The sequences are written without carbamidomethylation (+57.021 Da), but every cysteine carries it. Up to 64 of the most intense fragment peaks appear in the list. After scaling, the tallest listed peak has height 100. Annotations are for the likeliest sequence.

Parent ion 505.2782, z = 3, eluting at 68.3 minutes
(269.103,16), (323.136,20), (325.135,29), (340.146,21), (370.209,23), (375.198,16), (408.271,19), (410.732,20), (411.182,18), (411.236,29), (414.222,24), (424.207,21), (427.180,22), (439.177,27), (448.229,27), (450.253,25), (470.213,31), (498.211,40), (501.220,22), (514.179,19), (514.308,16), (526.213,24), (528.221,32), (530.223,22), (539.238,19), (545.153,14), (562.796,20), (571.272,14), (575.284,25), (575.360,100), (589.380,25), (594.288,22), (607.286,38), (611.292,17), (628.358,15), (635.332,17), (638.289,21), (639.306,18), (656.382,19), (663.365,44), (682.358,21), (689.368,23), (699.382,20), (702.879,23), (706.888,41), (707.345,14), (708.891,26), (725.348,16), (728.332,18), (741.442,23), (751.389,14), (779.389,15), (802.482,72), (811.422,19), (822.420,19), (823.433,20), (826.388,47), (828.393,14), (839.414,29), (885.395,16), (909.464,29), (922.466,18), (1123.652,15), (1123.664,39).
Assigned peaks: 340.146 = int AMH; 411.182 = int AMHA; 528.221 = b5; 575.360 = y5; 663.365 = y12 2+; 706.888 = y13 2+; 802.482 = y7; 826.388 = b8; 1123.664 = y10
Proposed peptide: TSAMHAINIAPFIK (very strong)
Chemical formula: C69H112N18O18S; Calculated monoisotopic mass: 1512.8123 Da; Mass error: +0.3 ppm; Cleavages seen: 7 of 13; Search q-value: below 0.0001; Neutral mass: 1512.813 Da; Order not shown by the fragments: A3-M4, A6-I7, A10-K14

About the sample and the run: Sample species: Flavobacterium johnsoniae. The study asks what the TamA-like lipoprotein TamL does in the Bacteroidota Flavobacterium johnsoniae, using an IPTG-controlled TamL depletion strain. Cells were grown with IPTG (TamL expressed) or without it (TamL depleted), and outer membrane fractions and outer membrane vesicles were compared by label-free proteomics, with lipidomics and pull-downs as further analyses. The sample: medium: CYE medium. Proteolytic enzyme: trypsin. Data acquired on timsTOF Pro.